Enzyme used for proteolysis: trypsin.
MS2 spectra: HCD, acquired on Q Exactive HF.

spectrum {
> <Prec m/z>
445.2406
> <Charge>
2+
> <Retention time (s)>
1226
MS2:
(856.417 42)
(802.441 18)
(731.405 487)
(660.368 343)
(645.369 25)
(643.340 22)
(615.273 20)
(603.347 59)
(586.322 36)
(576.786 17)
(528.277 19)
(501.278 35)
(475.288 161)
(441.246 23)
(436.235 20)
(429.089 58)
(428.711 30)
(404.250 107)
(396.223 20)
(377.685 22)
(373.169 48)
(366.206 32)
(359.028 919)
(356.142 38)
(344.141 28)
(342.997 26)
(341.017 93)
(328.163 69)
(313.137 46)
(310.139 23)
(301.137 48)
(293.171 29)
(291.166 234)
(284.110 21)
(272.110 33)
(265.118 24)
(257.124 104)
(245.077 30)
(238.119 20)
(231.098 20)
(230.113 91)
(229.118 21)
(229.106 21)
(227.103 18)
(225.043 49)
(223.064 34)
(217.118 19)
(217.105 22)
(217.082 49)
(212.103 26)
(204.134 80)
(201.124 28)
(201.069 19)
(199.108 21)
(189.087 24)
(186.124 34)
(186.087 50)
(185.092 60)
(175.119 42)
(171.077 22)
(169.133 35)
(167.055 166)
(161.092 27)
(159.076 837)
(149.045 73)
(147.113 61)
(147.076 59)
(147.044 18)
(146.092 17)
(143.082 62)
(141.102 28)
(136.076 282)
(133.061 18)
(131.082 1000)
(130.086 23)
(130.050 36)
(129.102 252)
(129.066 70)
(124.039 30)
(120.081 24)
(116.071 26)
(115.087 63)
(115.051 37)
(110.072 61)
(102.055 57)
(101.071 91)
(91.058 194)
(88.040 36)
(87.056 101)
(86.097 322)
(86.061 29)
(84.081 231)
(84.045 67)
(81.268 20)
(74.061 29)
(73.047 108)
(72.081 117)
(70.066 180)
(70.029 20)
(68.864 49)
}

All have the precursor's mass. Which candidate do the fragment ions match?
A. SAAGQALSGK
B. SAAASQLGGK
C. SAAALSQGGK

A: SAAGQALSGK. Matches among the b and y ions: 12 for A, 8 for B and 8 for C.

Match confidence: 0.99
Peak annotations:
  147.113 y1 +K
  204.134 y2 +G
  291.166 y3 +S
  404.250 y4 +L
  475.288 y5 +A
  603.347 y6 +Q
  660.368 y7 +G
  731.405 y8 +A
  366.206 y8++
  802.441 y9 +A
  159.076 b2 +SA
  230.113 b3 +A
  129.102 y1-H2O
  130.086 y1-NH3
  186.124 y2-H2O
  586.322 y6-NH3
  293.171 y6-H2O++
  643.340 y7-NH3
  212.103 b3-H2O
  131.082 a2
  436.235 parent-H2O++
  115.087 internal AA-CO
  129.066 internal AG
  143.082 internal AA
  186.087 internal GQ
  201.124 internal LS
  257.124 internal AGQ
  328.163 internal AAGQ
  84.045 Q-NH3 immonium
  84.081 K-NH3 immonium
  86.097 L/I immonium
  101.071 Q immonium